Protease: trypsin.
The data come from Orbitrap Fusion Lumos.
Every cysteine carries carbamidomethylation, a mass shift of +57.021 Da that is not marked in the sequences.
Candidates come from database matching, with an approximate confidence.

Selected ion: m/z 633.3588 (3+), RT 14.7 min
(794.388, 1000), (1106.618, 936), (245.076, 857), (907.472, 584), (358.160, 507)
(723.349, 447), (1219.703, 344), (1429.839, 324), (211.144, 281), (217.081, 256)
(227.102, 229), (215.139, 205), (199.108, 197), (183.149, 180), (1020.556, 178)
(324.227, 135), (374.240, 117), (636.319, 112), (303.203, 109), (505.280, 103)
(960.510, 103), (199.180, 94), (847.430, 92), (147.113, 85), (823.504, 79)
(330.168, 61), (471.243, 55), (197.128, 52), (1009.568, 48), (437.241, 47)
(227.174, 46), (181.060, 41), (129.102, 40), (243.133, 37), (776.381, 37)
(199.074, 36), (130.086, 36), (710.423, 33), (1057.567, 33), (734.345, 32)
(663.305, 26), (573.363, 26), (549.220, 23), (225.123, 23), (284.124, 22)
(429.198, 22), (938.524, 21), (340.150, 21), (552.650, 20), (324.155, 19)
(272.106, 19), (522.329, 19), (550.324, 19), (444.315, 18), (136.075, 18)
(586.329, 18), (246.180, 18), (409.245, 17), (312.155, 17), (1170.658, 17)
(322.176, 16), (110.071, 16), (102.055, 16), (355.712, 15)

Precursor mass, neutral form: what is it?
Neutral mass = 3 × (m/z − 1.00728) = 1897.055 Da.

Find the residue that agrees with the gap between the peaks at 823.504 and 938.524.
The peaks are 115.020 apart, matching aspartate (D) with residue mass 115.027.

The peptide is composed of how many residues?
Its length is 17 residues.

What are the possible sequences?
ELPEPILPADLHEALLK (confidence 0.99)

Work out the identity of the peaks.
mz,ion
147.113,y1
444.315,y4
573.363,y5
710.423,y6
355.712,y6++
823.504,y7
938.524,y8
1009.568,y9
505.280,y9++
1106.618,y10
1219.703,y11
1429.839,y13
552.650,y15+++
243.133,b2
129.102,y1-H2O
130.086,y1-NH3
225.123,b2-H2O
322.176,b3-H2O
1057.567,b10-H2O
1170.658,b11-H2O
102.055,a1
215.139,a2
284.124,internal PAD
324.155,internal PEP
324.227,internal PIL
437.241,internal LPEP
550.324,internal PEPIL
663.305,internal PADLHE
110.071,H immonium